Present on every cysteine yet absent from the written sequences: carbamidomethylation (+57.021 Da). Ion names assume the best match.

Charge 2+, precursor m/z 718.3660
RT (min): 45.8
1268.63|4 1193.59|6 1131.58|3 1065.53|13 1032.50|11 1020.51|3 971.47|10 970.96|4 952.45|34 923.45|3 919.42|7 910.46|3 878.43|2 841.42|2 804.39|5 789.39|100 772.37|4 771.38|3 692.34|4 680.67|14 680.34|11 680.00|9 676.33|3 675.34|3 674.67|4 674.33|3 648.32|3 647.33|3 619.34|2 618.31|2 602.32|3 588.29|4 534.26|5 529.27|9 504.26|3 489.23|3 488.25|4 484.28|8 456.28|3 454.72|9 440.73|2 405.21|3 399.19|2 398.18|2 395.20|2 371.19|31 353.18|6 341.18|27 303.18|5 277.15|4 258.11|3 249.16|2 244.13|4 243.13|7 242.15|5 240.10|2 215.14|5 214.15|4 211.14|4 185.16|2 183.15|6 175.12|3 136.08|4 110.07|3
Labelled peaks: 136.08 is immonium Y | 175.12 is y1 | 214.15 is int QL-CO | 215.14 is a2 | 240.10 is int EQ-H2O | 242.15 is int QL | 243.13 is b2 | 249.16 is int LY-CO | 258.11 is int EQ | 277.15 is int LY | 303.18 is y2 | 353.18 is b3-H2O | 371.19 is b3 | 395.20 is y6²⁺ | 405.21 is int QLY | 456.28 is a4 | 484.28 is b4 | 529.27 is y4 | 534.26 is int EQLY | 588.29 is y9-H2O²⁺ | 674.33 is y5-H2O | 692.34 is y5 | 771.38 is y6-H2O | 772.37 is y6-NH3 | 789.39 is y6 | 952.45 is y7 | 1065.53 is y8 | 1193.59 is y9
Assignment: IEQLYPYPEQR - 99%
Modified residues: none
Precursor mass error: +2.2 ppm
Backbone bonds with an ion: 8 of 10
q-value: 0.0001
Measured neutral mass: 1434.717 Da

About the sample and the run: Protein cleavage by trypsin. Acquired on LTQ Orbitrap with HCD.